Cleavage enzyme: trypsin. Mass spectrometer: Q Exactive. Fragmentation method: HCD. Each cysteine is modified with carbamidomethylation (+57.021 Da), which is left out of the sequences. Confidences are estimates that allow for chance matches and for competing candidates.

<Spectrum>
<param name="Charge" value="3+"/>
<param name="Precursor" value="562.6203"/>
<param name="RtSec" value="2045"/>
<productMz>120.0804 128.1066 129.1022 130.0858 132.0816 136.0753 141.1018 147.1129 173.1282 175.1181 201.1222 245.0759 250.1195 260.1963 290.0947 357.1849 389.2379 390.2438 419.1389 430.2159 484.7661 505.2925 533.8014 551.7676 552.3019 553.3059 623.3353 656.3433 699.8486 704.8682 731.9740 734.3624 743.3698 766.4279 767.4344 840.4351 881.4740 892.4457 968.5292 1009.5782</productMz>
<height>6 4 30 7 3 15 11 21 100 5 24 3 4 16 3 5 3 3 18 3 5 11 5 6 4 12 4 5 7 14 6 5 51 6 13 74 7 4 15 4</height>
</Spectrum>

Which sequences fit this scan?
SISSDEVKPYYK(gg)R (85%) or SISSDEVK(gg)PYYKR (15%)
The site of the modification is ambiguous.

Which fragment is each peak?
mz,ion
175.1181,y1
743.3698,y4
840.4351,y5
968.5292,y6
484.7661,y6(2+)
656.3433,y9(2+)
699.8486,y10(2+)
201.1222,b2
734.3624,y11-H2O(2+)
173.1282,a2
245.0759,internal DE
290.0947,internal SSD
419.1389,internal SSDE
136.0753,immonium Y

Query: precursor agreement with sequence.
The expected m/z is 562.6213, making the error -1.8 ppm.

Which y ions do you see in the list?
y1, y4, y5, y6, y9 and y10.